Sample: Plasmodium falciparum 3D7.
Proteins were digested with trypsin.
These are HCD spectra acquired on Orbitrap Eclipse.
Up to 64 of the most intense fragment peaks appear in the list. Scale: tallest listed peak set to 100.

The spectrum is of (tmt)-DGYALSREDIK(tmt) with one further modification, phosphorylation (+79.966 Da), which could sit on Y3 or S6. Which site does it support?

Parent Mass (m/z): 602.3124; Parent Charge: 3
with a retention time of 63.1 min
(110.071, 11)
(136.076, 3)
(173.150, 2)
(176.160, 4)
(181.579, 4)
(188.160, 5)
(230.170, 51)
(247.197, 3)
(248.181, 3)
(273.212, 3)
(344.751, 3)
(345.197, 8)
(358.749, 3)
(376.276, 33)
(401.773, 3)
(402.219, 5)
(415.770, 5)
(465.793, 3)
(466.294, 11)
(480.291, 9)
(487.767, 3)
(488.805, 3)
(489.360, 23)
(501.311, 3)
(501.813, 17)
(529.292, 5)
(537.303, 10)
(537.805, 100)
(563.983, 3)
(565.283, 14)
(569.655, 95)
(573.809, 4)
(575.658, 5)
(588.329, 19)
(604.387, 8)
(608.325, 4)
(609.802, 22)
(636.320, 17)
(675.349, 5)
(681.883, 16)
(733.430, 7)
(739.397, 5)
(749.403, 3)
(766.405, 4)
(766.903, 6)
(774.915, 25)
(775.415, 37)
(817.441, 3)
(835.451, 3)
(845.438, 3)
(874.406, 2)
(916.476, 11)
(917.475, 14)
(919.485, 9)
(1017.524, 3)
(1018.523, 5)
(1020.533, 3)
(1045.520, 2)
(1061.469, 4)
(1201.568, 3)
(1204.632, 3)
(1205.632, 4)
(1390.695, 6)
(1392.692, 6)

Localization to S6 is in line with b3 at 565.283, b4 at 636.320 and b5 at 749.403; localization to Y3 is not. The modification sits at S6, so the peptide is (tmt)-DGYALS(ph)REDIK(tmt).

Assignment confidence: 99%
Matched peaks: 136.08 -> immonium Y; 230.17 -> intact tag; 345.20 -> b1; 376.28 -> y1; 402.22 -> b2; 487.77 -> b7-H3PO4 2+; 489.36 -> y2; 565.28 -> b3; 569.66 -> parent-H3PO4 3+; 604.39 -> y3; 608.33 -> a4; 609.80 -> b9-H3PO4 2+; 636.32 -> b4; 681.88 -> y10-H3PO4 2+; 733.43 -> y4; 749.40 -> b5